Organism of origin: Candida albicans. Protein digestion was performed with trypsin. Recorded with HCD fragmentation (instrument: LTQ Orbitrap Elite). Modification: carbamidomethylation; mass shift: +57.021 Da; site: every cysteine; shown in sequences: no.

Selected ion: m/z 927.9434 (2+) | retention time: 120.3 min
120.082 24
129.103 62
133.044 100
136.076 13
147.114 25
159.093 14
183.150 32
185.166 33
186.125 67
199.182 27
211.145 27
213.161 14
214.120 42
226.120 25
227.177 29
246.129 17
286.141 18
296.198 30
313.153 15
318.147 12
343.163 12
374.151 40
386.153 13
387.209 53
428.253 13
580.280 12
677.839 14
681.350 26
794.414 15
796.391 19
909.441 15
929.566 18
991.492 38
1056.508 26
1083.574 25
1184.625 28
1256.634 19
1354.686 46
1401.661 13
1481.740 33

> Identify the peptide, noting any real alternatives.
{"NVCPQSIFDLTTSNMK": 0.99}

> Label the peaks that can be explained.
y1 at 147.114, y5 at 580.280, y7 at 794.414, y8 at 909.441, y9 at 1056.508, y11 at 1256.634, y13 at 1481.740, b2 at 214.120, b3 at 374.151, y1-H2O at 129.103, a2 at 186.125, int(PQS) at 313.153, int(CPQ) at 386.153, imm(F) at 120.082, imm(C(cam)) at 133.044

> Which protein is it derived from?
Triglyceride lipase (CAALFM_C103430WA, Q5AI09), residues 216 to 231.

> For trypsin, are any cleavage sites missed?
None were missed.

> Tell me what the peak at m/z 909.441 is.
The ion observed at m/z 909.441 is y8. It represents the last 8 residues (DLTTSNMK), charge 1+.